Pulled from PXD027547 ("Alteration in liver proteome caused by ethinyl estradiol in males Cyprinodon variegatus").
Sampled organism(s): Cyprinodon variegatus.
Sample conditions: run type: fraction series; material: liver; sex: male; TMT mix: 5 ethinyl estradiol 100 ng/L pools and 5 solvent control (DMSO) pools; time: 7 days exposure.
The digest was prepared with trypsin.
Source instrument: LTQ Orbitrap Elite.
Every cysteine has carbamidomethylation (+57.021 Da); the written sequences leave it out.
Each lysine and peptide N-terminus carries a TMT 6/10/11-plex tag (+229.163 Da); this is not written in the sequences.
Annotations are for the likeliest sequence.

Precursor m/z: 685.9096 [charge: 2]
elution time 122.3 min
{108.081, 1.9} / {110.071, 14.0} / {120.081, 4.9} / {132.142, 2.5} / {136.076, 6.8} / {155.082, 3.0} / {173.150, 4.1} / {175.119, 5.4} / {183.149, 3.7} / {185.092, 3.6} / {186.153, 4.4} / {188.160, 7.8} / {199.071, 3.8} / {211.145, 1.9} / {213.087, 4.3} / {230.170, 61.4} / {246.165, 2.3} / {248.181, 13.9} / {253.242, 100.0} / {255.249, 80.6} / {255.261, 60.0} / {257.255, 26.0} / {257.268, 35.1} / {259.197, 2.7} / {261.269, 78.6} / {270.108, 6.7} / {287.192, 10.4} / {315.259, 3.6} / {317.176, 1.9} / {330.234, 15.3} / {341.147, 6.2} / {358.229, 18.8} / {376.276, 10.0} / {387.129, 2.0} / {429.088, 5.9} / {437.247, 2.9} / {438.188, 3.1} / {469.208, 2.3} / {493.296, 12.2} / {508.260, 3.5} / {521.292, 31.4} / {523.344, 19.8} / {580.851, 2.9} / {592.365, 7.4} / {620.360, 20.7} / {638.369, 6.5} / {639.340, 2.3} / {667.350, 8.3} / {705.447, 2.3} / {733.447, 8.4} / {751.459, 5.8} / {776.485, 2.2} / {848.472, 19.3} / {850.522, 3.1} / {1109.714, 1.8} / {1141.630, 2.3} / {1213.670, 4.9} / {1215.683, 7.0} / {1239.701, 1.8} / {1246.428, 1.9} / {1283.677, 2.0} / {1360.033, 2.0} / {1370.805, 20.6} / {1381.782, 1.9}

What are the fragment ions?
y1 +K 376.276 | y2 +F 523.344 | y3 +D 638.369 | y4 +I 751.459 | y5 +V 850.522 | b1 +G 287.192 | b2 +A 358.229 | b3 +Y 521.292 | b4 +V 620.360 | b5 +I 733.447 | b6 +D 848.472 | a1 259.197 | a2 330.234 | a3 493.296 | a4 592.365 | a5 705.447 | p 1370.805 | immonium F 120.081 | immonium Y 136.076 | whole tag 230.170

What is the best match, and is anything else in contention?
* GAYVIDFK	confident

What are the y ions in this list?
y1, y2, y3, y4 and y5.

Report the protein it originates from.
Perforin-1-like (A0A3Q2E3W9), residues 57 to 64; the same sequence is also encoded elsewhere (other genes: 2).